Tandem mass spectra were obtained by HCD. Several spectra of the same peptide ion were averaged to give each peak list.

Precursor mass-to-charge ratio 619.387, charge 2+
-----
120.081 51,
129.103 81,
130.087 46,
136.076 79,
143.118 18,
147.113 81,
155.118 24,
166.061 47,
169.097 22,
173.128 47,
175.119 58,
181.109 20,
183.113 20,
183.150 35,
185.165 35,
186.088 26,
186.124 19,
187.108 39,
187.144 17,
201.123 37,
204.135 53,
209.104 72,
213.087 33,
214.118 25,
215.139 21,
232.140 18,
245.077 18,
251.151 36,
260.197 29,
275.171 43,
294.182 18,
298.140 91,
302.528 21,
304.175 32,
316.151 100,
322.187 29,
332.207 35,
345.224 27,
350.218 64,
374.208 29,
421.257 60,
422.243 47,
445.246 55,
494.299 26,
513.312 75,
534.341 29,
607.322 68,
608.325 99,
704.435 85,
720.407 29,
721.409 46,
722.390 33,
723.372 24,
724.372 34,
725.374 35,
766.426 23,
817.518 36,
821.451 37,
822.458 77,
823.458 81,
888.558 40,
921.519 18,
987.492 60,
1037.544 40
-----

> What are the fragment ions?
147.113 -> y1+ +K, 260.197 -> y2+ +I, 494.299 -> y4+ +YA, 704.435 -> y6+ +PL, 817.518 -> y7+ +I, 888.558 -> y8+ +A, 513.312 -> y9++ +H, 350.218 -> b3+ +LVH, 421.257 -> b4+ +A, 534.341 -> b5+ +I, 129.103 -> y1-H2O+, 130.087 -> y1-NH3+, 332.207 -> b3-H2O+, 185.165 -> a2+, 322.187 -> int(HAI), 374.208 -> int(PLY), 445.246 -> int(PLYA), 136.076 -> immonium Y

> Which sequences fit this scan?
LVHAIPLYAIK
Estimated probability: 99%
Could also be: nothing close

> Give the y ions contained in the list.
y1, y2, y4, y6, y7, y8 and y9.

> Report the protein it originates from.
Aconitate hydratase B (acnB, P36683), residues 549 to 559.

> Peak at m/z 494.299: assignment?
Peak at m/z 494.299, assigned y4+: the last 4 residues (YAIK), charge 1+.